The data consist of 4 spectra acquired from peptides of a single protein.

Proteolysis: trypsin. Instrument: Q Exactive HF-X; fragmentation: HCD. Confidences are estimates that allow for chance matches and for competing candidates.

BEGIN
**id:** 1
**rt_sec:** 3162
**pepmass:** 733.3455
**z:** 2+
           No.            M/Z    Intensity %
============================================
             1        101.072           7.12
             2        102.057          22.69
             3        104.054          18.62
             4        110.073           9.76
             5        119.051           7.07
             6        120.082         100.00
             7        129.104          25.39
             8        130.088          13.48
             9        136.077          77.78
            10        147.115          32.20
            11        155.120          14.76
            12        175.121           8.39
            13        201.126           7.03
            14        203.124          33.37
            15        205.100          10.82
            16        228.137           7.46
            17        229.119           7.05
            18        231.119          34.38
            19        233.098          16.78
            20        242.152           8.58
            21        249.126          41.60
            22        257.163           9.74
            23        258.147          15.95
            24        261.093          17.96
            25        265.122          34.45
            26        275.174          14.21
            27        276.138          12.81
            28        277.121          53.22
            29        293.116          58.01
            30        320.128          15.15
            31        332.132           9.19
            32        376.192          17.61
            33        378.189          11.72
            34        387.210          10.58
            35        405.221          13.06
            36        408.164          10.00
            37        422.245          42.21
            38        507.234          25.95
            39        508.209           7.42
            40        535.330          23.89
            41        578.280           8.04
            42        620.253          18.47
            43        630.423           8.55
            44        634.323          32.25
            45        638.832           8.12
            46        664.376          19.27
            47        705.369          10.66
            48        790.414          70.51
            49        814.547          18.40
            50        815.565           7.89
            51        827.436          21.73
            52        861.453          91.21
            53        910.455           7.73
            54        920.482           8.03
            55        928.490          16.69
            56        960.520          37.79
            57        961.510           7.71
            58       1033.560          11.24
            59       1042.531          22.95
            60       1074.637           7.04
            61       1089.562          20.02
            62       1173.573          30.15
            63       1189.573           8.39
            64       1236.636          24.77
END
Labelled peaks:
147.115 y(1) +K
275.174 y(2) +Q
422.245 y(3) +F
535.330 y(4) +I
664.376 y(5) +E
827.436 y(6) +Y
928.490 y(7) +T
1042.531 y(8) +N
1189.573 y(9) +M(ox)
277.121 b(2) +FE
129.104 y(1)-H2O
130.088 y(1)-NH3
257.163 y(2)-H2O
258.147 y(2)-NH3
405.221 y(3)-NH3
249.126 a(2)
508.209 int(NTYE)
101.072 imm Q
102.057 imm E
104.054 imm M
120.082 imm F
136.077 imm Y
Putative IDs:
1. FEM(ox)NTYEIFQK	99%
Probably mixed in: VMFEVAGVSEATAR, charge 2, m/z 733.88; its peaks: y(1) 175.121, b(2) 231.119, b(3) 378.189, b(4) 507.234, y(6) 634.323, y(8) 790.414, y(9) 861.453, y(10) 960.520, y(11) 1089.562, y(12) 1236.636

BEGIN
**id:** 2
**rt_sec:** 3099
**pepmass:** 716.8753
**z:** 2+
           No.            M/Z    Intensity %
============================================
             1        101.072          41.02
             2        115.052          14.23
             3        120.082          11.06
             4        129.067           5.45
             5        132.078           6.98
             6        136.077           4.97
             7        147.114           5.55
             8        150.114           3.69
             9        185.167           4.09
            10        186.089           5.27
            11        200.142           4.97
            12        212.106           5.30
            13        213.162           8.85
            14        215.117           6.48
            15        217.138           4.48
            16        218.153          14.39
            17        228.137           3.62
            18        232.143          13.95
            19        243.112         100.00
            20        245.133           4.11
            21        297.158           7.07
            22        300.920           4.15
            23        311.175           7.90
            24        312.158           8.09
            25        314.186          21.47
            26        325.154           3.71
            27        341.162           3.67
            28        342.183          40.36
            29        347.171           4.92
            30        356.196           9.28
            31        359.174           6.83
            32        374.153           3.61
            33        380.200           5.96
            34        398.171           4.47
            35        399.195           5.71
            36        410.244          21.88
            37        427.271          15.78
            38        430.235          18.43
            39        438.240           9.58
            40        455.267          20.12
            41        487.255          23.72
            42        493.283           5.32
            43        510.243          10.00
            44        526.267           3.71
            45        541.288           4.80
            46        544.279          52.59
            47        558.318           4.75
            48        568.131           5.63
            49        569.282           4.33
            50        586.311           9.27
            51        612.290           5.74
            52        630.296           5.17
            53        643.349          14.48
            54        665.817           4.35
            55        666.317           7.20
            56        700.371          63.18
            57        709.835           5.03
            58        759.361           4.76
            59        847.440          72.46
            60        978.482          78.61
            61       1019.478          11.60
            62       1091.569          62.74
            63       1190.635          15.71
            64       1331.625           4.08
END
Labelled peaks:
147.114 y(1) +K
218.153 y(2) +A
430.235 y(4) +PD
487.255 y(5) +G
544.279 y(6) +G
643.349 y(7) +V
700.371 y(8) +G
847.440 y(9) +F
978.482 y(10) +M
1091.569 y(11) +L
1190.635 y(12) +V
115.052 b(2) +GG
243.112 b(3) +Q
342.183 b(4) +V
455.267 b(5) +L
586.311 b(6) +M
200.142 y(2)-H2O
526.267 y(6)-H2O
325.154 b(4)-NH3
438.240 b(5)-NH3
569.282 b(6)-NH3
215.117 a(3)
314.186 a(4)
427.271 a(5)
558.318 a(6)
185.167 int(VL-CO)
186.089 int(GQ)
212.106 int(GGP)
213.162 int(VL)
217.138 int(LM-CO)
228.137 int(QV)
245.133 int(LM)
311.175 int(VGGP)
101.072 imm Q
120.082 imm F
Putative IDs:
1. GGQVLMFGVGGPDAK	99%

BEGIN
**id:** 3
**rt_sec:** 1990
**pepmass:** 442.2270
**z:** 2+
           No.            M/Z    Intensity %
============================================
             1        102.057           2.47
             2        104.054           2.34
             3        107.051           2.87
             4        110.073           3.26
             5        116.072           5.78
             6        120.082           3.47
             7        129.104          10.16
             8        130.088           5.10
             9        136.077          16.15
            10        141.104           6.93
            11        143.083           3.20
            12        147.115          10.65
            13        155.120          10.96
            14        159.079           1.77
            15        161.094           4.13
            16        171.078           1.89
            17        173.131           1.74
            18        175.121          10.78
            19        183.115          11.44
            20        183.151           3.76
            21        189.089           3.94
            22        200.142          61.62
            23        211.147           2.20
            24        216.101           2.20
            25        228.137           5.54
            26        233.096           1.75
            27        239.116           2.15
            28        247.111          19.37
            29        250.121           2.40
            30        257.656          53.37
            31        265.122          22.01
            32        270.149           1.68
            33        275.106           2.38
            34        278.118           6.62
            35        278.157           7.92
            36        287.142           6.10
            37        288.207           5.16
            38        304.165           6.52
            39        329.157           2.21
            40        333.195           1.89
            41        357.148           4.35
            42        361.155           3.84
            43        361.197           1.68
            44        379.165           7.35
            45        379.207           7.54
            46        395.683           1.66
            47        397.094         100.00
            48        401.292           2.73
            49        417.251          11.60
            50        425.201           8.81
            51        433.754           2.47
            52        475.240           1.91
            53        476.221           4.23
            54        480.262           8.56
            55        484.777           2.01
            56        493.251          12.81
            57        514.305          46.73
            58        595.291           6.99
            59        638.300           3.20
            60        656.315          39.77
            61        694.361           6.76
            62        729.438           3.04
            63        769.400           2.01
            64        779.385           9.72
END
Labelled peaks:
147.115 y(1) +K
278.157 y(2) +M
379.207 y(3) +T
493.251 y(4) +N
656.315 y(5) +Y
769.400 y(6) +I
228.137 b(2) +NI
129.104 y(1)-H2O
130.088 y(1)-NH3
361.197 y(3)-H2O
475.240 y(4)-H2O
476.221 y(4)-NH3
638.300 y(5)-H2O
200.142 a(2)
361.155 int(YNT-H2O)
379.165 int(YNT)
104.054 imm M
136.077 imm Y
Putative IDs:
1. NIYNTMK	99%
Probably mixed in: STVDFGTR, charge 2, m/z 441.73; its peaks: y(1) 175.121, b(2) 189.089, y(3) 333.195, y(4) 480.262, y(5) 595.291, y(6) 694.361

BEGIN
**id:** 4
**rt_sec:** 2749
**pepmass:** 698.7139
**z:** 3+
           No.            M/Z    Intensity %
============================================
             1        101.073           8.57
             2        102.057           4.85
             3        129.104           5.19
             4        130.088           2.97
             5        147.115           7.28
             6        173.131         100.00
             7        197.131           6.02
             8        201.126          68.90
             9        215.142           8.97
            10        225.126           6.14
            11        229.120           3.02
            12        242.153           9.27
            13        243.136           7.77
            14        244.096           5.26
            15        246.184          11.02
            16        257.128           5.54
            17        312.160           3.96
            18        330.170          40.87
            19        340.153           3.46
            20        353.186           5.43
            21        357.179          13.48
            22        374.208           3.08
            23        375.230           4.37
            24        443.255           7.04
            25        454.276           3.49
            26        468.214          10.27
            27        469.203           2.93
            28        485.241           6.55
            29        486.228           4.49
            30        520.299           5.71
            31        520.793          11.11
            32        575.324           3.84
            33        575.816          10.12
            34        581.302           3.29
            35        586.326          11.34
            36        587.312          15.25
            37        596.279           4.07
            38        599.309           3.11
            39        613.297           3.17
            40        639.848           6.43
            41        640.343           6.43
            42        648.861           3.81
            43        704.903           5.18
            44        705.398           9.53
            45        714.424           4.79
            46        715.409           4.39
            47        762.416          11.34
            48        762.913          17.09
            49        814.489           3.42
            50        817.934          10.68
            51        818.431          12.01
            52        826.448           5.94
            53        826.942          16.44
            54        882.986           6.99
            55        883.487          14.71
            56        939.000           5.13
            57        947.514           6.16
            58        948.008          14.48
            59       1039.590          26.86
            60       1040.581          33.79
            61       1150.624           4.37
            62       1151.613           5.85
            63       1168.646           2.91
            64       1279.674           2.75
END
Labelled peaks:
147.115 y(1) +K
246.184 y(2) +V
375.230 y(3) +E
586.326 y(5) +PN
714.424 y(6) +K
1039.590 y(9) +PEV
520.299 y(9)^2
704.903 y(12)^2 +LQQ
762.416 y(13)^2 +D
826.448 y(14)^2 +Q
882.986 y(15)^2 +L
947.514 y(16)^2 +E
201.126 b(2) +SL
330.170 b(3) +E
443.255 b(4) +L
129.104 y(1)-H2O
130.088 y(1)-NH3
1150.624 y(10)-NH3
575.324 y(10)-H2O^2
575.816 y(10)-NH3^2
639.848 y(11)-NH3^2
817.934 y(14)-NH3^2
939.000 y(16)-NH3^2
312.160 b(3)-H2O
173.131 a(2)
215.142 int(LE-CO)
225.126 int(LE-H2O)
229.120 int(DL)
242.153 int(LQ)
243.136 int(LE)
244.096 int(QD)
257.128 int(QQ)
357.179 int(LQD)
485.241 int(QDLQ)
486.228 int(ELQD)
101.073 imm Q
102.057 imm E
762.913 y(13)^2 13C
818.431 y(14)-NH3^2 13C
883.487 y(15)^2 13C
Putative IDs:
1. SLELQDLQQPEVKPNEVK	99%

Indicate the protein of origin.
Zinc-dependent alcohol dehydrogenase family protein (KII88_01880, A0AB35FY11, Leuconostoc gelidum).

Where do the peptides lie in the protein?
SLELQDLQQPEVKPNEVK (11-28), NIYNTMK (211-217), GGQVLMFGVGGPDAK (249-263), FEMNTYEIFQK (264-274).

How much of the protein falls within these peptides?
51 of 338 residues; coverage 15%.